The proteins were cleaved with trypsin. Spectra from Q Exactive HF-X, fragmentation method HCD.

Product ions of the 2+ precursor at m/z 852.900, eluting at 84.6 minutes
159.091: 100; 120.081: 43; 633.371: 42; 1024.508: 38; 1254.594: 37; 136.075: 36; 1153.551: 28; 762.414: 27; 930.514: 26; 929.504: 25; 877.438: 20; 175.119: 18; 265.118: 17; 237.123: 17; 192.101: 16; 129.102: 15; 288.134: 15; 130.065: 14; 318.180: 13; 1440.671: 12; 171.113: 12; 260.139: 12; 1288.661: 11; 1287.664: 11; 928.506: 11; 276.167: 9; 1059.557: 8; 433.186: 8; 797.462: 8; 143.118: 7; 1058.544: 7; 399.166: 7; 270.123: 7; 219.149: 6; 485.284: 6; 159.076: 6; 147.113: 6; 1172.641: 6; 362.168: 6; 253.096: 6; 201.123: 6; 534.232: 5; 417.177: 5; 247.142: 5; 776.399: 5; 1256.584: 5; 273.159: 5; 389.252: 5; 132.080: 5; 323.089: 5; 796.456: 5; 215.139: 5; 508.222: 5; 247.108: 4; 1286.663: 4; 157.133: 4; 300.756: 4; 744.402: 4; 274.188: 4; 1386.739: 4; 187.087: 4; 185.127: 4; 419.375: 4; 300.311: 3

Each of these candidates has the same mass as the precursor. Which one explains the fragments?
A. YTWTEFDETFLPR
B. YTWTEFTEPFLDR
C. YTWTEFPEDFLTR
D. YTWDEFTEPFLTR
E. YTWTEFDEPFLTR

Option E.

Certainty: 0.99
Assignments: immonium W (159.091), immonium F (120.081), y5 (633.371), y8 (1024.508), y10 (1254.594), immonium Y (136.075), y9 (1153.551), y6 (762.414), y7 (877.438), y1 (175.119), b2 (265.118), a2 (237.123), int(TW) (288.134), y11 (1440.671), int(TW-CO) (260.139), y2 (276.167), b3-H2O (433.186), int(WTE-H2O) (399.166), int(TW-H2O) (270.123), b4-H2O (534.232), int(WTE) (417.177), y3 (389.252), int(LT) (215.139), b2-H2O (247.108), y6-H2O (744.402)